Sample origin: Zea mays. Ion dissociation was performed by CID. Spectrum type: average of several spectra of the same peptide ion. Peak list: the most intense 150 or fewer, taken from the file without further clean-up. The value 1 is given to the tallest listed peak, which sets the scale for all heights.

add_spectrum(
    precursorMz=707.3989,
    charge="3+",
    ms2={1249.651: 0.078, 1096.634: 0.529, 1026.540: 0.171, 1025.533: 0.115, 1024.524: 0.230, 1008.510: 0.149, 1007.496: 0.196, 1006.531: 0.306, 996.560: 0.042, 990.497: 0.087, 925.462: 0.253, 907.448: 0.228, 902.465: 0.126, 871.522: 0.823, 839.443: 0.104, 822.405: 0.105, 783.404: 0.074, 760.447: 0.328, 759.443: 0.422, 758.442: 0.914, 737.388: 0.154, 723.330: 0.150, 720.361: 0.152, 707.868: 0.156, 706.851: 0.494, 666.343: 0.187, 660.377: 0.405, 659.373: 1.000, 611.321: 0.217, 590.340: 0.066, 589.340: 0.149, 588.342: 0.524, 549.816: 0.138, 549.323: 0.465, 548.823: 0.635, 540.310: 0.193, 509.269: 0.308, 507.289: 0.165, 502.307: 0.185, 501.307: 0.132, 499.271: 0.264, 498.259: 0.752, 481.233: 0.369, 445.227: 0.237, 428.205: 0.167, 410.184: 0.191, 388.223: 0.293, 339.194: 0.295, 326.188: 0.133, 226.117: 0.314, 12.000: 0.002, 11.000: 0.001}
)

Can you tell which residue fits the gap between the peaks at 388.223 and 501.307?
Taking the difference yields 113.084, in agreement with leucine or isoleucine (L/I), residue mass 113.084.

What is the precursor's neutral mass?
By the relation M = (m/z − 1.00728) × 3, M is 2119.175 Da.

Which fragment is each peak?
y4+ 388.223
y5+ +L 501.307
y6+ +S 588.342
y7+ +A 659.373
y8+ +V 758.442
y9+ +I 871.522
y11+ +PQ 1096.634
y11++ 548.823
b5+ 498.259
b7+ +PA 666.343
b8+ +A 737.388
b10+ +TS 925.462
b11+ +V 1024.524
b13+ +PQ 1249.651
y11-NH3++ 540.310
b5-NH3+ 481.233
b8-NH3+ 720.361
b10-H2O+ 907.448
b11-H2O+ 1006.531
b11-NH3+ 1007.496
internal-PQ 226.117
internal-PQI 339.194
internal-PAATS 428.205
y11++ M+1 549.323
y11++ M+2 549.816
y6+ M+1 589.340
y6+ M+2 590.340
y7+ M+1 660.377
y8+ M+1 759.443
y8+ M+2 760.447
b11-NH3+ M+1 1008.510
b11+ M+1 1025.533

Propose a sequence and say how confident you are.
VGNNLPAATSVPQIVASLGVGR
Posterior probability: 99%

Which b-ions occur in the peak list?
b5, b7, b8, b10, b11 and b13.